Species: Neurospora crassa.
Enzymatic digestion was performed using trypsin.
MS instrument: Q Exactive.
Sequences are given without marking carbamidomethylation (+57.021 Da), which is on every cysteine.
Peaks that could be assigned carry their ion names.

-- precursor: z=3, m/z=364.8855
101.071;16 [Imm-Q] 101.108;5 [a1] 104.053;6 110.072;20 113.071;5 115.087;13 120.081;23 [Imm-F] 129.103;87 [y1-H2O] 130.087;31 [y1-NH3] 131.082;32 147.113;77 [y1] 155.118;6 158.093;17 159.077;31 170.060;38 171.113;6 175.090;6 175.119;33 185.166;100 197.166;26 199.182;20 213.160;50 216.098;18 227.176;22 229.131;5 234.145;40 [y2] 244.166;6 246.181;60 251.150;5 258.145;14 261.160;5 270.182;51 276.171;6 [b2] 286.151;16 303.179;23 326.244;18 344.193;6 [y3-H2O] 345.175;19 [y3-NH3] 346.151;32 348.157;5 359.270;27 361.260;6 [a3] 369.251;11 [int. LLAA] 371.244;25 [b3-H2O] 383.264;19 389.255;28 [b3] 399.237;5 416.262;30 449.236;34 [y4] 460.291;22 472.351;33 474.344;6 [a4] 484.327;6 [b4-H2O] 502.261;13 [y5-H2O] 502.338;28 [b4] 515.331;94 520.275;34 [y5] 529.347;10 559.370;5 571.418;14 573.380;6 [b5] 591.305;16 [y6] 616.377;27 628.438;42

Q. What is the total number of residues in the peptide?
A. A total of 10 residues.

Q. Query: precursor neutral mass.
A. With 1.00728 as the proton mass, (m/z − 1.00728) × 3 = 1091.635 Da.

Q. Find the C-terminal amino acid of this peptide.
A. K = lysine.

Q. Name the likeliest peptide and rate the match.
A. KFLLAASQSK
Probability correct: 99%
Not ruled out: none